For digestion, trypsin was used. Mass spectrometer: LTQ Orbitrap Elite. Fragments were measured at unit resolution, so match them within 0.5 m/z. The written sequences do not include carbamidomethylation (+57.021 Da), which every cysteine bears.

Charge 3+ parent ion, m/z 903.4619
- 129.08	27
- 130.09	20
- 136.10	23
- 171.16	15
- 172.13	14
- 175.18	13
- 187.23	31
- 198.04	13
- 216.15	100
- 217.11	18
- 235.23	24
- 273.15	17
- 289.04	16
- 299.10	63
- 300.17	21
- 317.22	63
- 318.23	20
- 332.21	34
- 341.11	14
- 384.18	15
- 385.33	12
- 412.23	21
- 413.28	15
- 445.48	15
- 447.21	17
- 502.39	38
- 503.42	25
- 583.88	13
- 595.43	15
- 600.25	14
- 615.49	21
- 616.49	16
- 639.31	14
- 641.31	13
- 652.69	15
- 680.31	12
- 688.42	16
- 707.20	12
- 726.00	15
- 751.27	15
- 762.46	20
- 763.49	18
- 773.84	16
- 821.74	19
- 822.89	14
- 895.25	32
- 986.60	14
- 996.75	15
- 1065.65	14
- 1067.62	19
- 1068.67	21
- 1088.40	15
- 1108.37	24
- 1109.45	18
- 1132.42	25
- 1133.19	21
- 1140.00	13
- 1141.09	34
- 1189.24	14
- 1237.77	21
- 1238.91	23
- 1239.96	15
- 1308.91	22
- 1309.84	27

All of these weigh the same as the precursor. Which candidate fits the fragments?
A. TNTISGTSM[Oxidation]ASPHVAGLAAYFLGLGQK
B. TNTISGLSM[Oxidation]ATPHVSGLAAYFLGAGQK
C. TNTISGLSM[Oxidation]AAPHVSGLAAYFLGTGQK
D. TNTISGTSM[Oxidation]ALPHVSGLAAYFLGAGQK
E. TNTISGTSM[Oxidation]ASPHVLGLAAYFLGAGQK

Select A (TNTISGTSM[Oxidation]ASPHVAGLAAYFLGLGQK).

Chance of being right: 98%
Marked peaks:
  136.10 imm Y
  216.15 b2
  317.22 b3
  332.21 y3
  412.23 b4-H2O
  445.48 y4
  502.39 y5
  615.49 y6
  762.46 b8 or y7
  821.74 y16^2 or b17^2
  996.75 y9
  1067.62 y10
  1140.00 y23^2
  1189.24 b24^2
  1237.77 y12
  1308.91 y13